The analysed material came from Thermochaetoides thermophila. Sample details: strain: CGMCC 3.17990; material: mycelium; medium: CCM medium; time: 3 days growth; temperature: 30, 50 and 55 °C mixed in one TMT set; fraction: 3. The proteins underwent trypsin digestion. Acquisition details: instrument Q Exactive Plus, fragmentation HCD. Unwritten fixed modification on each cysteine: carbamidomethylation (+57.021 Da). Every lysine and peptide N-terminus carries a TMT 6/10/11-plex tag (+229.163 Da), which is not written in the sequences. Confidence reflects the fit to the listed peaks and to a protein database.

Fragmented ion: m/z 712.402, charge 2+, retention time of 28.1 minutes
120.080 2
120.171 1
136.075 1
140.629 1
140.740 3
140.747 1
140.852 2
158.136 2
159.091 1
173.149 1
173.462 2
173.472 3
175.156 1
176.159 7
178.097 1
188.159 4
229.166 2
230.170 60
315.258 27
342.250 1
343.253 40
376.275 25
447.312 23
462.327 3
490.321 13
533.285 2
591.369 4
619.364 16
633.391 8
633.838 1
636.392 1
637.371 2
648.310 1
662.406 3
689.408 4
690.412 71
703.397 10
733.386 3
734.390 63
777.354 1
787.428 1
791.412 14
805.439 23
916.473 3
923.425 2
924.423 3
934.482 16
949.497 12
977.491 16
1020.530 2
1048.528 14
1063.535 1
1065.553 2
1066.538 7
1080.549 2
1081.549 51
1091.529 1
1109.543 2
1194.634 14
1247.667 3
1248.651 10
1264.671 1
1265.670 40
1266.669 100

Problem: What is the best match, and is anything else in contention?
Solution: IFEDGWAK
Probability: 99%

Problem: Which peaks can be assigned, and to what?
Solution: 376.275 is y1; 447.312 is y2; 633.391 is y3; 690.412 is y4; 805.439 is y5; 934.482 is y6; 1081.549 is y7; 343.253 is b1; 490.321 is b2; 619.364 is b3; 734.390 is b4; 791.412 is b5; 977.491 is b6; 1048.528 is b7; 787.428 is y5-H2O; 916.473 is y6-H2O; 1063.535 is y7-H2O; 315.258 is a1; 462.327 is a2; 591.369 is a3; 949.497 is a6; 1020.530 is a7; 703.397 is precursor-H2O++; 120.080 is Imm-F; 159.091 is Imm-W; 230.170 is tag ion

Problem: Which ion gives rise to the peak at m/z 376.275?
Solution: The ion observed at m/z 376.275 is y1. It represents the last residue (K), charge 1+.

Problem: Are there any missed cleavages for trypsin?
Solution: None were missed.

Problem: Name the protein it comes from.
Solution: lytic cellulose monooxygenase (C4-dehydrogenating) (CTHT_0022130, G0S408, Chaetomium thermophilum), residues 124 to 131.

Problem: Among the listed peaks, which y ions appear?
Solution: y1, y2, y3, y4, y5, y6 and y7.